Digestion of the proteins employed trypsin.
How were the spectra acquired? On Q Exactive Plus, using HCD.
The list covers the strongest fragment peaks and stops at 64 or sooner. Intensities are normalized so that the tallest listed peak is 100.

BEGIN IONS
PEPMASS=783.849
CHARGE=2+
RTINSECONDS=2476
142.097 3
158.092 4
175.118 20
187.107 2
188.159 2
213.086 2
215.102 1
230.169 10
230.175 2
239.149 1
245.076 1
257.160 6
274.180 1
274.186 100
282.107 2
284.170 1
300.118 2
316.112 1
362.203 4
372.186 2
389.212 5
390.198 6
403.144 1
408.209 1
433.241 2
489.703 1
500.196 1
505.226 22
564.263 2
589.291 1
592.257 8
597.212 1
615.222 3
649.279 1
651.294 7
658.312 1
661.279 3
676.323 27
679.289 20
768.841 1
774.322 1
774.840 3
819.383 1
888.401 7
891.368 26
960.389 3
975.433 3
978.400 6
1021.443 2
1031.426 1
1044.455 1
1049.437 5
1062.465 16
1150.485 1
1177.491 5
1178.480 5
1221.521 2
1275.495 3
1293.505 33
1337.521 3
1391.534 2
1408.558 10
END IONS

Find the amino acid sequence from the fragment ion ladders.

Neutral precursor mass: 1565.683 Da, from m/z 783.849 at charge 2+.

y fragments, read from the C-terminus, starting with one water and one proton (19.018):
y1 175.118: +156.100 = R
y2 274.186: +99.068 = V
y3 389.212: +115.026 = D
y5 589.291: +200.079 = a gap, perhaps A + E
y6 676.323: +87.032 = S
y8 888.401: +212.078 = a gap, perhaps D + P
y9 975.433: +87.032 = S
y10 1062.465: +87.032 = S
y11 1177.491: +115.026 = D
Whole peptide (MH+) minus the last y ion: 389.20 = C(+57.02) with the terminal +229.16

We read the b series from the N-terminus, starting from a proton (1.007):
b1 390.198: +389.191 = C(+57.02) with the terminal +229.16
b2 505.226: +115.028 = D
b3 592.257: +87.031 = S
b4 679.289: +87.032 = S
b6 891.368: +212.079 = a gap, perhaps D + P
b7 978.400: +87.032 = S
b8 1049.437: +71.037 = A
b9 1178.480: +129.043 = E
b10 1293.505: +115.025 = D
Gap between the last b ion and the whole peptide (MH+, less water): 255.18 = a gap, perhaps R + V

Reading, N- to C-terminus: (tmt)-C(cam)DSS{212.079}SAEDVR (unresolved stretches are given as masses).

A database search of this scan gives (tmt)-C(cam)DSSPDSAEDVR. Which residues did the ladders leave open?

PD weighs 212.080, for the gap of 212.079.
The whole peptide comes to 1565.683 Da, against 1565.683 measured.

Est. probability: 0.99
Peak annotations:
y1 175.118
y2 274.186
y3 389.212
y5 589.291
y6 676.323
y8 888.401
y9 975.433
y10 1062.465
y11 1177.491
b1 390.198
b2 505.226
b3 592.257
b4 679.289
b6 891.368
b7 978.400
b8 1049.437
b9 1178.480
b10 1293.505
y1-NH3 158.092
y2-NH3 257.160
y3-NH3 372.186
y6-H2O 658.312
y7-NH3 774.322
y10-H2O 1044.455
b4-H2O 661.279
b7-H2O 960.389
b8-H2O 1031.426
b10-H2O 1275.495
a1 362.203
a3 564.263
a4 651.294
a8 1021.443
a9 1150.485
precursor-H2O^2+ 774.840
internal-DV-CO 187.107
internal-PD 213.086
internal-DV 215.102
internal-ED 245.076
internal-SPD-H2O 282.107
internal-SPD 300.118
internal-AED 316.112
internal-DSAE 403.144
internal-PDSAE 500.196
internal-PDSAED 615.222
tag ion 230.169